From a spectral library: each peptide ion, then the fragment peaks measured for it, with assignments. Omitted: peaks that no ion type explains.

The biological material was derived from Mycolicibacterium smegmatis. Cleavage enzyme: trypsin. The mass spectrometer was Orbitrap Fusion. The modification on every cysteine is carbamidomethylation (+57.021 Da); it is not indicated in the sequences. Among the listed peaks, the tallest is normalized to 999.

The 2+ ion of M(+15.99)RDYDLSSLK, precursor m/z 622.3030
136.077 / 658 "immonium Y" | 260.197 / 878 "y2" | 347.232 / 639 "y3" | 405.674 / 461 "b6++" | 434.271 / 614 "y4" | 547.350 / 999 "y5" | 879.386 / 533 "b7-H2O" | 897.383 / 325 "b7" | 966.419 / 796 "b8-H2O" | 984.415 / 793 "b8"
1097.482 / 404 "b9"
Reliability: 99%